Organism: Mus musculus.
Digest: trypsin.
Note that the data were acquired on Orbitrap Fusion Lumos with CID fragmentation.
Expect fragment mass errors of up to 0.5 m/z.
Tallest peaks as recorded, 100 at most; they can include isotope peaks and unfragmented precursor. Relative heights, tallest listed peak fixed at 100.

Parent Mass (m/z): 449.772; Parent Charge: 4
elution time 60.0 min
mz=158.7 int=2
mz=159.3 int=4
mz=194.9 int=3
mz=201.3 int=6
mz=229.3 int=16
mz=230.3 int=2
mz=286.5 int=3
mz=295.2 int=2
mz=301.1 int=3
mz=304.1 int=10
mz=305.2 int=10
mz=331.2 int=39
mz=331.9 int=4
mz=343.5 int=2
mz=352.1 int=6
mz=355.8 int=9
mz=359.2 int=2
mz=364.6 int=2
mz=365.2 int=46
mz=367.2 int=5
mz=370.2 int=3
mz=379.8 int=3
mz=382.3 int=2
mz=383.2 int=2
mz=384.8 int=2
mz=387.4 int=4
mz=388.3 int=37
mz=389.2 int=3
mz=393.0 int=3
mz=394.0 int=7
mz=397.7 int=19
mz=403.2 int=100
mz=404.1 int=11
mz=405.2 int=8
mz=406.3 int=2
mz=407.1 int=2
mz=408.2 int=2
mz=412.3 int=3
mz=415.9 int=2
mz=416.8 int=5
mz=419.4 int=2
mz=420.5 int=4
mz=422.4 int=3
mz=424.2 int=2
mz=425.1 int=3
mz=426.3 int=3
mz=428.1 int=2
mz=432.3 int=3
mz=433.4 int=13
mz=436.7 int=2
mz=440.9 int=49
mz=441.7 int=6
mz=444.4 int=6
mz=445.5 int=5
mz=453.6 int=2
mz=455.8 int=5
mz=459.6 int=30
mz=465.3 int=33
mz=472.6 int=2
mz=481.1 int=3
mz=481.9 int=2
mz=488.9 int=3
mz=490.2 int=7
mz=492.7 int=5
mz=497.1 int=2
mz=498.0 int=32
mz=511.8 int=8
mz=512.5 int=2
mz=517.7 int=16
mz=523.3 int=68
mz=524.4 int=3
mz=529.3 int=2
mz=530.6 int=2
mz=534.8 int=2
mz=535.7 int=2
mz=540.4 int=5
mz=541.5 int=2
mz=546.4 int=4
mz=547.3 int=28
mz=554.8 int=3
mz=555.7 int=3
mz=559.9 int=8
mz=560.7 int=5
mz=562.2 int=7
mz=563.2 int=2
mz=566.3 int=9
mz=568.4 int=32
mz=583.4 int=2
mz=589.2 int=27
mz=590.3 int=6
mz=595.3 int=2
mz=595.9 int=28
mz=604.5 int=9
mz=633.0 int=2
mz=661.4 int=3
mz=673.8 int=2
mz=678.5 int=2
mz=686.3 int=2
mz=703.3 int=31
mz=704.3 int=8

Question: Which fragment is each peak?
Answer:
y(2): 304.1
b(3)++: 331.2
b(4)+++: 365.2
y(3): 403.2
y(3) M+1: 404.1
b(6)+++: 465.3
y(7)+++: 523.3
b(4)++: 547.3
y(8)+++: 566.3
y(6)++: 568.4
y(4): 589.2
y(4) M+1: 590.3
b(5)++: 604.5
b(3): 661.4
y(5): 703.3
y(5) M+1: 704.3

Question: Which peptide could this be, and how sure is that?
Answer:
- VEK[+304.2071]K[+304.2071]NWVER	0.99

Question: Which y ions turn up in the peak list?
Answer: y2, y3, y4, y5, y6, y7 and y8.

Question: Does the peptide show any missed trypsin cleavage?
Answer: Number missed: 2, directly after K3 and K4.

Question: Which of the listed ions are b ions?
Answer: b3, b4, b5 and b6.